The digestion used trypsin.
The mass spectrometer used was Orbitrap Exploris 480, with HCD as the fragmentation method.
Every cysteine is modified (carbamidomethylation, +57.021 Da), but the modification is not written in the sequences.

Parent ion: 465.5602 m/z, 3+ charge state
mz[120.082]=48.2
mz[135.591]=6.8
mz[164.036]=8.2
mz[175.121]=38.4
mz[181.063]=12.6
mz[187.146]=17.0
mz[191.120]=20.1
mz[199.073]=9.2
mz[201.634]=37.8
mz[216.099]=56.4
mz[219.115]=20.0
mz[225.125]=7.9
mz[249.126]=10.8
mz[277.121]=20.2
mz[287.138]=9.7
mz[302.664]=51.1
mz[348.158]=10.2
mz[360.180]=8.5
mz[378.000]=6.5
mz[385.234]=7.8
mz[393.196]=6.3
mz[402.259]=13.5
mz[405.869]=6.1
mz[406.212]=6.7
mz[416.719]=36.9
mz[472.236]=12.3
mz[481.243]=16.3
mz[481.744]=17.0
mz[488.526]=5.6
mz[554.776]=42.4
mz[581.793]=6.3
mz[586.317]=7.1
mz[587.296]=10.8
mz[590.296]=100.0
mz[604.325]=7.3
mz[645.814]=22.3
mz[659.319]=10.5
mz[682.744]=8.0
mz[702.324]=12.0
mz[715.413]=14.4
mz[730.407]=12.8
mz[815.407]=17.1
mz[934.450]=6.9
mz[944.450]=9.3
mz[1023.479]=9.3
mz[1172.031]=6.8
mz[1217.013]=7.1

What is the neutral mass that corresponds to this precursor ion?
Neutral mass = 3 × (m/z − 1.00728) = 1393.659 Da.

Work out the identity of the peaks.
m/z 120.082: imm. F
m/z 175.121: y1
m/z 191.120: AF-CO internal
m/z 199.073: b2-NH3
m/z 201.634: y3(2+)
m/z 216.099: b2
m/z 219.115: AF internal
m/z 249.126: FE-CO internal
m/z 277.121: FE internal
m/z 287.138: b3
m/z 302.664: y5(2+)
m/z 348.158: AFE internal
m/z 360.180: y6(2+)
m/z 385.234: y3-NH3
m/z 402.259: y3
m/z 416.719: y7(2+)
m/z 472.236: y8-H2O(2+)
m/z 481.243: y8(2+)
m/z 481.744: y8(2+) isotope
m/z 554.776: y9(2+)
m/z 586.317: y5-H2O
m/z 587.296: y5-NH3
m/z 590.296: y10(2+)
m/z 604.325: y5
m/z 645.814: y11-NH3(2+)
m/z 702.324: y6-NH3
m/z 815.407: y7-NH3
m/z 944.450: y8-NH3

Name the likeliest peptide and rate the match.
{"SQAFELDSDARR": "near certain, 99%"}

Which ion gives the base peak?
m/z 590.296 represents y10(2+), namely the last 10 residues (AFELDSDARR), charge 2+.

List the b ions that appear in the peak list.
b2 and b3.

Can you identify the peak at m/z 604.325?
The signal at m/z 604.325 is annotated y5: the last 5 residues (SDARR), charge 1+.